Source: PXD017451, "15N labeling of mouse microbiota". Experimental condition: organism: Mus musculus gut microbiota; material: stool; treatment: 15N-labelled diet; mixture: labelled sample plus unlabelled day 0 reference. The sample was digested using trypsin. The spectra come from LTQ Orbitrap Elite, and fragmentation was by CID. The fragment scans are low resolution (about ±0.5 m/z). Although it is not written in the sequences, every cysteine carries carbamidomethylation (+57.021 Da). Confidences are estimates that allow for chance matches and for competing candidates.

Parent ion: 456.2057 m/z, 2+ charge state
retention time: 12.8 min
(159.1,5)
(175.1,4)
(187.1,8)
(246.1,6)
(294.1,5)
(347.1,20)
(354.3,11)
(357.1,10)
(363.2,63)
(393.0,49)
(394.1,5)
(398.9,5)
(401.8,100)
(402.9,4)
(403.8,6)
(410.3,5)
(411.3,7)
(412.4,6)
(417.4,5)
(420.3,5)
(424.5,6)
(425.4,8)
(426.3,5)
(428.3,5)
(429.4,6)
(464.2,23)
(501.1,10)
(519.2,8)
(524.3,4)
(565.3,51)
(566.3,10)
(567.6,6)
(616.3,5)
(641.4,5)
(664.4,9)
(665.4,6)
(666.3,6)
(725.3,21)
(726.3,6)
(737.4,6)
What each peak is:
* 175.1 = y1 +R
* 246.1 = y2 +A
* 464.2 = y4 +AF
* 565.3 = y5 +T
* 725.3 = y6 +C
* 363.2 = y6++
* 398.9 = y7++ +A
* 187.1 = b2 +DA
* 347.1 = b3 +C
* 519.2 = b5 +TA
* 737.4 = b7 +FA
* 354.3 = y6-H2O++
* 501.1 = b5-H2O
* 159.1 = a2
* 566.3 = y5 isotope
* 726.3 = y6 isotope
ID: DACTAFAR
Match confidence: very strong
Chemical formula: C37H58N12O13S
Error: +0.2 ppm
Matched intensity: 48%
Cleavages seen: 7 of 7
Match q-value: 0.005
Order taken from the database: none